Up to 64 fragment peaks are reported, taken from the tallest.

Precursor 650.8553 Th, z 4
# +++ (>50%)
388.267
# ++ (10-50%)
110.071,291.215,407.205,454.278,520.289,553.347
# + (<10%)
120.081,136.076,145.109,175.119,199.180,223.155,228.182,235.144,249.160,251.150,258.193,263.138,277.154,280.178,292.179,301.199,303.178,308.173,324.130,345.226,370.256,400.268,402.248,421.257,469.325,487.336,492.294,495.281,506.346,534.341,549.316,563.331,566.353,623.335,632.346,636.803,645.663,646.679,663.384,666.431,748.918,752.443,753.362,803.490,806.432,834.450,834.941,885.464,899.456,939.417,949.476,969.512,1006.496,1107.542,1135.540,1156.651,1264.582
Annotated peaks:
110.071  imm. H
136.076  imm. Y
145.109  whole tag
223.155  int. HL-28
235.144  int. VY-28
251.150  int. HL
263.138  int. VY
280.178  a1
291.215  y1
308.173  b1
324.130  int. GEH
402.248  y5^2+
407.205  y9^3+
421.257  b2
454.278  y2
469.325  int. PVK[iTRAQ4plex]
495.281  y7^2+
506.346  a3
534.341  b3
553.347  y3
566.353  b7^2+
645.663  b14^3+
646.679  y14^3+
663.384  b4
666.431  y4
748.918  b10^2+
803.490  y5
806.432  b11^2+
834.450  int. PVK[iTRAQ4plex]YSD
834.941  b12^2+
899.456  b13^2+
969.512  y14^2+
Interpretation: [iTRAQ4plex]-YLIEPVK[iTRAQ4plex]YSDDGEHLVYK[iTRAQ4plex]
ID confidence: firm
Mods: an iTRAQ 4-plex tag on the N-terminus, an iTRAQ 4-plex tag on K7 and an iTRAQ 4-plex tag on K18 | Chemical formula: C113[13C]9H186N25[15N]3O34 | Error: +0.8 ppm | Bonds covered: 14 of 17 | Protein's organism: Mus musculus | Neutral mass: 2599.392 Da | Order taken from the database: P5-K7, Y8-S9

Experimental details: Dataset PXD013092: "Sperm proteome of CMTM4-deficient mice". Organism: Mus musculus. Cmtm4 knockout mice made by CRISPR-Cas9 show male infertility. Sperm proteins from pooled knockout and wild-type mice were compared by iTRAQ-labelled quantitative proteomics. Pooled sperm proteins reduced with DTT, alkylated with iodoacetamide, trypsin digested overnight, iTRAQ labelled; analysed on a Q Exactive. Sample details: material: sperm; itraq mix: Cmtm4 knockout and wild type. Proteolytic enzyme: trypsin. The measurements were made on Q Exactive.